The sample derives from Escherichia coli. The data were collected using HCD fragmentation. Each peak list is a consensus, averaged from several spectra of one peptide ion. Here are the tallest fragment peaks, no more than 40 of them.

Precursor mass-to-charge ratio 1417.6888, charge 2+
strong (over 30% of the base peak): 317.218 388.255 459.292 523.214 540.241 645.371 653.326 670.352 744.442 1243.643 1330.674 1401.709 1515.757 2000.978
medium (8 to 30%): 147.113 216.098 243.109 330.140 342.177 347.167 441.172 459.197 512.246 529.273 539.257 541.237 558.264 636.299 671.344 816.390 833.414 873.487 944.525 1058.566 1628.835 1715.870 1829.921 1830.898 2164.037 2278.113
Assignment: TNDQVIYGNNSLNASGQNAEVWAAGLK
How sure: 0.99
Molecular formula: C121H188N36O43 | Calculated mass: 2833.3631 Da | Backbone bonds with an ion: 19 of 26 | Order taken from the database: T1-N2, D3-I6, G8-N9, G16-Q17, G25-L26
Identified fragments: y6 (645.371), y5 (459.292), y4 (388.255), y3 (317.218), y13 (1330.674), b5-H2O (540.241), y7 (744.442), y12 (1243.643), y15 (1515.757), y14 (1401.709), b6-H2O (653.326), y20 (2000.978), y10 (1058.566), y21 (2164.037), internal QN (243.109), b2 (216.098), y8 (873.487), y9 (944.525), y17 (1715.870), b7-H2O (816.390), b4-H2O (441.172), y1 (147.113), y16 (1628.835), y18 iso1 (1830.898), internal NASG (330.140), b5-H2O iso1 (541.237), y18 (1829.921)